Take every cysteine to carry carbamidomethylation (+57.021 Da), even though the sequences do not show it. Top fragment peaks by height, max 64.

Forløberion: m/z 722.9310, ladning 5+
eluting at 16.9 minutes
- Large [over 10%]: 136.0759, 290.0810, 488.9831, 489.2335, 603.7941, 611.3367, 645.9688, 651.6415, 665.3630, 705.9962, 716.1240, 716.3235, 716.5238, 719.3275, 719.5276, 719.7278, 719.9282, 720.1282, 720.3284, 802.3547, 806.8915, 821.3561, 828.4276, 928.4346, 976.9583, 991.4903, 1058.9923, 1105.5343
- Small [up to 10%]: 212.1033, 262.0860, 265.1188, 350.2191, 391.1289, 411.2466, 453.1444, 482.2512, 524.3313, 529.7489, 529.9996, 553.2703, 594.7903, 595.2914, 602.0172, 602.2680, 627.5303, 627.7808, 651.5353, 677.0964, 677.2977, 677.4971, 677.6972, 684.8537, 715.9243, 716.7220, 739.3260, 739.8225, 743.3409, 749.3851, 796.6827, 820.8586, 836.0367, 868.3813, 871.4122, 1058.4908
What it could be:
1. IVHSLDYYNTCEYPNEDEM(+15.99)PNRCGIIHVR (confidence 0.99)
PTMs: oxidation on M19 | Formula: C154H232N44O51S3 | Precursor mass error: +3.1 ppm | Protein's organism: Homo sapiens | Neutral mass: 3609.619 Da | Order not shown by the fragments: I1-H3, S4-D6, C11-E12, D17-E18, P20-I25, H27-R29
Peak assignments: 651.6415 (y16^3+), 136.0759 (immonium Y), 976.9583 (y16^2+), 719.7278 (parent-NH3^5+ isotope), 719.9282 (parent-NH3^5+ 2nd isotope), 705.9962 (y17^3+), 828.4276 (b7), 720.1282 (parent-NH3^5+ 3rd isotope), 611.3367 (y10^2+), 719.5276 (parent-NH3^5+), 991.4903 (b8), 802.3547 (y19^3+), 806.8915 (y13^2+), 603.7941 (b10^2+), 290.0810 (int CE), 1105.5343 (b9), 1058.9923 (y17^2+ isotope), 821.3561 (b13-NH3^2+), 928.4346 (y15^2+), 665.3630 (b6), 719.3275 (parent-H2O^5+), 739.8225 (b12-NH3^2+), 262.0860 (int TC), 871.4122 (y14^2+), 1058.4908 (y17^2+), 836.0367 (y20^3+), 453.1444 (int CEY), 553.2703 (b9^2+), 684.8537 (y11^2+), 391.1289 (int TCE), 820.8586 (b13-H2O^2+), 739.3260 (b12-H2O^2+), 595.2914 (b10-H2O^2+ isotope), 524.3313 (y4), 350.2191 (b3), 212.1033 (int PN), 411.2466 (y3), 594.7903 (b10-H2O^2+)

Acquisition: Derived from Homo sapiens. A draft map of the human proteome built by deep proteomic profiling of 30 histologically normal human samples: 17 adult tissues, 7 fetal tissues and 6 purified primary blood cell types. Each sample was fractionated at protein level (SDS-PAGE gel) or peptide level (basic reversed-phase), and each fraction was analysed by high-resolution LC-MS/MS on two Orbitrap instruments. Experimental condition: clinical group: histologically normal; time: fetal; material: ovary; extract: basic reversed-phase peptide fractionation; method: basic reversed-phase fractionation, LTQ Orbitrap Velos; fraction: 22. Protease used: trypsin. Fragmentation | HCD.